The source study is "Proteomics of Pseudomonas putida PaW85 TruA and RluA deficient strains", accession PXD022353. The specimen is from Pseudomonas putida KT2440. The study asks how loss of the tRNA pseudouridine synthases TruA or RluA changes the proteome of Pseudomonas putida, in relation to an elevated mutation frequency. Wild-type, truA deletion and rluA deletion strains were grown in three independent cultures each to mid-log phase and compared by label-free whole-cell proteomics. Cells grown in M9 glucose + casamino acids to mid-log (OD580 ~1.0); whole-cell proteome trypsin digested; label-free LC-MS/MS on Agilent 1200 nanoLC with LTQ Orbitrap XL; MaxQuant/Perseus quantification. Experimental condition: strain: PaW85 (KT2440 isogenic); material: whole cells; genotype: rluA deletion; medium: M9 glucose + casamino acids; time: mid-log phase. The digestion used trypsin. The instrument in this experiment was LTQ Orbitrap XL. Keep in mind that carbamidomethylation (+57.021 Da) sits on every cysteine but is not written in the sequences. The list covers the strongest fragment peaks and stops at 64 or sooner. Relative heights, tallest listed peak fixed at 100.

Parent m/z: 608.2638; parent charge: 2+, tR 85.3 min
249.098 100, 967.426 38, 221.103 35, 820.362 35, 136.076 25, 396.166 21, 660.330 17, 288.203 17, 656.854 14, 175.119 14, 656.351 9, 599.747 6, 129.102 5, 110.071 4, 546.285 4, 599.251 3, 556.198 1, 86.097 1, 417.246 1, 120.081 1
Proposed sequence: (-17.03)-QHFCNEELR
Conf.: almost certain, 99%
Next best: nothing close
Mods: cyclisation to pyroglutamate on the N-terminus | Chemical formula: C51H74N16O17S | Theoretical neutral mass: 1214.5139 Da | Precursor mass error: -0.7 ppm | Matched intensity: 84% | Bond coverage: 7 of 8 | Protein: Aminoglycoside phosphotransferase domain-containing protein (PP_4684, Q88DY4) | Location: 60-68 | Organism: Pseudomonas putida | Residues the ladder does not order: Q1-H2
Ion assignments: b2 = 249.098, y7 = 967.426, a2 = 221.103, y6 = 820.362, b3 = 396.166, y5 = 660.330, y2 = 288.203, y1 = 175.119, p-NH3^2+ = 599.747, Imm-H = 110.071, y4 = 546.285, b4 = 556.198, Imm-L/I = 86.097, y3 = 417.246, Imm-F = 120.081